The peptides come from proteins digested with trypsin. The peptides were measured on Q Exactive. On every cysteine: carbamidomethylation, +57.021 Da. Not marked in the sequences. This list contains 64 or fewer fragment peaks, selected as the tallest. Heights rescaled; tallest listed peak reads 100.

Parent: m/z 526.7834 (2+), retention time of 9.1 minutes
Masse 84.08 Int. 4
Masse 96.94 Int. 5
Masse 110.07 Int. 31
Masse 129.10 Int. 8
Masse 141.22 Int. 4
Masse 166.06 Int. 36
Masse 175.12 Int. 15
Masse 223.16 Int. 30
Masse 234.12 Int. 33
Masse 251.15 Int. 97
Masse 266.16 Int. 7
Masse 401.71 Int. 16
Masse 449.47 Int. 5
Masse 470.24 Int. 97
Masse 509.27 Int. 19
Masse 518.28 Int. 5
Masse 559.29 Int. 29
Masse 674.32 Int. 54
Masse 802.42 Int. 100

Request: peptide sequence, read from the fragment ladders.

Precursor: m/z 526.7834; charge: 2+; neutral mass: 1051.552 Da.

y ions in order from the C-terminus, measured from water plus a proton (19.018):
y1 175.12: +156.10 = R
y? 559.29: +384.17 = a gap, left open
y? 674.32: +115.03 = D
y? 802.42: +128.10 = K
What remains between the final y ion and the whole peptide (MH+)? 250.14 = a gap, perhaps H + L/I

The steps fix [gap 250.14]KD[gap 384.17]R, where a mass stands for residues that they leave open.

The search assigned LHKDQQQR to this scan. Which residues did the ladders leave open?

- LH: calculated 250.143, observed 250.14
- QQQ: calculated 384.176, observed 384.17
The whole peptide comes to 1051.552 Da, against 1051.552 measured.

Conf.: 0.99
Assigned peaks:
K-17 immonium 84.08
H immonium 110.07
y1 175.12
a2 223.16
b2 251.15
internal-HK 266.16
y6(2+) 401.71
y7(2+) 470.24
p-17(2+) 518.28
y4 559.29
y5 674.32
y6 802.42